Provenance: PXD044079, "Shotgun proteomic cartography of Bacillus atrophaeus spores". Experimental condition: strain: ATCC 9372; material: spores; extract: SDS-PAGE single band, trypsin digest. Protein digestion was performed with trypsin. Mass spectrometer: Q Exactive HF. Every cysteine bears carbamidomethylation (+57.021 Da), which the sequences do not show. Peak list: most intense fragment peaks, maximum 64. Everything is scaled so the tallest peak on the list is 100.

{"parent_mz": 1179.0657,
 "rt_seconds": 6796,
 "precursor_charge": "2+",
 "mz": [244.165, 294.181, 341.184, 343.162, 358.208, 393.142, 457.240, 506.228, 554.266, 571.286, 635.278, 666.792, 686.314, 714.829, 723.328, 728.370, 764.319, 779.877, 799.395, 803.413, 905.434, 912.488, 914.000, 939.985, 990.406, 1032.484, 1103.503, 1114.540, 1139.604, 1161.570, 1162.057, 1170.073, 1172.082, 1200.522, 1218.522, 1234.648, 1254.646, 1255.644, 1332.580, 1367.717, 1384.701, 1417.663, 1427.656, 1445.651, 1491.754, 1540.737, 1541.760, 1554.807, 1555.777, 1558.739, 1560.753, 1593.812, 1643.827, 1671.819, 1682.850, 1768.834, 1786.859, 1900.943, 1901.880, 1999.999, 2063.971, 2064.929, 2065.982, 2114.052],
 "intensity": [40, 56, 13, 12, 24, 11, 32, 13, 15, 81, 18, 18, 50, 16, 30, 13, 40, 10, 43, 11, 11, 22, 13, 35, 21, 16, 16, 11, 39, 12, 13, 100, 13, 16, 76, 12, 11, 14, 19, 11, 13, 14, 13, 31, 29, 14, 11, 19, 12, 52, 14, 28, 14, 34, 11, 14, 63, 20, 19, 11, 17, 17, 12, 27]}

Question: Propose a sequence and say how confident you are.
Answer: EAYDREPELDNLLLDNYFK
Certainty: almost certain
Other contenders: none in contention

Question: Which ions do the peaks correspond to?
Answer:
  1170.07 precursor-H2O++
  571.29 y4
  1218.52 b10
  1786.86 b15
  294.18 y2
  1558.74 b13
  686.31 y5
  799.40 y6
  764.32 b6
  1139.60 y9
  939.99 y15++
  1671.82 b14
  457.24 y3
  1445.65 b12
  723.33 b12++
  1593.81 y13
  912.49 y7
  990.41 b8
  1332.58 b11
  635.28 b5
  666.79 b11++
  2063.97 b17
  1032.48 b17++
  714.83 b12-NH3++
  1103.50 b9
  1200.52 b10-H2O
  554.27 y4-NH3
  1643.83 a14
  1255.64 y10 M+1
  1540.74 b13-H2O
  1768.83 b15-H2O
  1417.66 a12
  1427.66 b12-H2O
  343.16 int. LDN
  1367.72 y11
  393.14 int. DNY
  1254.65 y10
  1114.54 y18++
  779.88 b13++